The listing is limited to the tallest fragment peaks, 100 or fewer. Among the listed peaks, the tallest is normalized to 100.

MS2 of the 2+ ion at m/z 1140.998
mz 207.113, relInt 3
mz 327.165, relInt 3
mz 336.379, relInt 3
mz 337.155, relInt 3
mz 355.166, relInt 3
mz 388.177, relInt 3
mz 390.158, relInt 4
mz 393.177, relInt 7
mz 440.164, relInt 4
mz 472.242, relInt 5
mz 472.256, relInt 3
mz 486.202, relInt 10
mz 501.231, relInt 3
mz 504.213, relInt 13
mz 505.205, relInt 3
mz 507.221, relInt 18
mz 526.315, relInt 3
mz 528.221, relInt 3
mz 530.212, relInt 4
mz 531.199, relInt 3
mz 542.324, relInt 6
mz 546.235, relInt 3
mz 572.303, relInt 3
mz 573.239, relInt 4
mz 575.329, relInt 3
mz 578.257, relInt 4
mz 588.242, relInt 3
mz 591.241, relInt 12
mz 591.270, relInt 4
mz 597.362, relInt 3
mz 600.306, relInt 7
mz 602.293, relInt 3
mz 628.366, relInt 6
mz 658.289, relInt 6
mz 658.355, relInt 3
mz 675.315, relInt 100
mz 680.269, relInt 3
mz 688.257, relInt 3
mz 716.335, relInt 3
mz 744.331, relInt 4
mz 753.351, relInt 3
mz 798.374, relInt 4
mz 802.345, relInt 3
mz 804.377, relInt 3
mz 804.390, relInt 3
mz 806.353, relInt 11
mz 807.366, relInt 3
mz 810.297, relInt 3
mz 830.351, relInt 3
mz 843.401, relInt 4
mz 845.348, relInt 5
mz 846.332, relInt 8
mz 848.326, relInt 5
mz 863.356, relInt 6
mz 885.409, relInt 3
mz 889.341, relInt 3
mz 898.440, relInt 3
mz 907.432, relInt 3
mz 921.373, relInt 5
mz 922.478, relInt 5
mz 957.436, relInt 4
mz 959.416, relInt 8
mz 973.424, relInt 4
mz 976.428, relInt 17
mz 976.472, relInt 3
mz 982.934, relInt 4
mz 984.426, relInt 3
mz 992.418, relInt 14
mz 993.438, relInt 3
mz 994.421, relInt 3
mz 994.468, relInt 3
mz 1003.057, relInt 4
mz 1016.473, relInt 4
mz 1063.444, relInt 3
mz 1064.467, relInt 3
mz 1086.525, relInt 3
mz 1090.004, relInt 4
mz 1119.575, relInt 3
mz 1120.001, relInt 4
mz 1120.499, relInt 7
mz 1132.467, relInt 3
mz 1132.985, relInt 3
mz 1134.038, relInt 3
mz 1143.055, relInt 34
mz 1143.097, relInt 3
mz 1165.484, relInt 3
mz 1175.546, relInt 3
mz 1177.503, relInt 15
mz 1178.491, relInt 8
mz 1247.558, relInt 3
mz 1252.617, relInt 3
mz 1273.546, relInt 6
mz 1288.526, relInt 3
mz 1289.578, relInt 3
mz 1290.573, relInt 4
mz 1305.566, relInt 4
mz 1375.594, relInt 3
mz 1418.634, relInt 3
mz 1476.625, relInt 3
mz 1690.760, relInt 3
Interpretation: [+43.0058]-STSWSDRLQNAADMPANMDK
Conf.: 0.90
Other possibilities: none found
Modified residues: carbamylation on the N-terminus
Chemical formula: C92H145N29O35S2
Calculated mass: 2279.9899 Da
Share of listed intensity explained: 42%
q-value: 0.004
Species: Homo sapiens
Measured neutral mass: 2279.981 Da
Order not shown by the fragments: S1-W4, S5-R7, M18-K20
Annotated peaks:
393.177,y3
507.221,y4
578.257,y5
675.315,y6
806.353,y7
921.373,y8
992.418,y9
1063.444,y10
1177.503,y11
1305.566,y12
1418.634,y13
505.205,b4
863.356,b7
1289.578,b11
658.289,y6-17
1288.526,y12-17
973.424,y17-17^2
1016.473,y18-18^2
845.348,b7-18
846.332,b7-17
959.416,b8-17
1132.467,parent-17^2
1290.573,b11 iso1

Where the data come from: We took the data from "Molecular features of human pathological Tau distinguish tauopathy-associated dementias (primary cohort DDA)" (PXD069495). The biological material was derived from Homo sapiens. Sample conditions: material: cerebral cortex; clinical group: Alzheimer disease; extract: sarkosyl-insoluble fraction. The peptides come from proteins digested with trypsin. What were the spectra measured on? timsTOF Pro.